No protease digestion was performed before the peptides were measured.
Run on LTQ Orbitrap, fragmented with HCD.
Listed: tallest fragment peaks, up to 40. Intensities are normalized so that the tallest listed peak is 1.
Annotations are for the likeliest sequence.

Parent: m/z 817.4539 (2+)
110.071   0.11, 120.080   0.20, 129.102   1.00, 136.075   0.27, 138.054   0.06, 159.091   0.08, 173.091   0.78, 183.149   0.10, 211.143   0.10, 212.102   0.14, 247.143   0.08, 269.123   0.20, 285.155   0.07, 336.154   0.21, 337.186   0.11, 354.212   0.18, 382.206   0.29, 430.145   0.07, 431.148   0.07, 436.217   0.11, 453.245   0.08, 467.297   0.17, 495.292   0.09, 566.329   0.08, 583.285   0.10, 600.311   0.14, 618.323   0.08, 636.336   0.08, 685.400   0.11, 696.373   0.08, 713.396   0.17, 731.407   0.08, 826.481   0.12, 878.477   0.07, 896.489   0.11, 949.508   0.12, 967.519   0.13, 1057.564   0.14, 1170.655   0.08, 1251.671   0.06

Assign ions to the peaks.
y(2) at 173.091 | y(3) at 336.154 | b(2) at 211.143 | b(4) at 382.206 | b(5) at 495.292 | b(6) at 566.329 | b(7) at 713.396 | b(8) at 826.481 | b(11) at 1057.564 | b(12) at 1170.655 | b(14) 2+ at 731.407 | b(7)-NH3 at 696.373 | b(9)-NH3 at 896.489 | a(2) at 183.149 | a(4) at 354.212 | a(5) at 467.297 | a(7) at 685.400 | int PN at 212.102 | int PNG at 269.123 | int NGL at 285.155 | int PNGLA at 453.245 | int PNGLAF at 600.311 | imm(F) at 120.080 | imm(Y) at 136.075

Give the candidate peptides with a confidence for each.
LPNGLAFISSGLKYPG - highly likely, 95%

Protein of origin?
Serum paraoxonase/arylesterase 1 (PON1, P27169), residues 58 to 73.

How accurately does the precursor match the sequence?
The calculated m/z comes out at 817.4510, for an error of +3.5 ppm.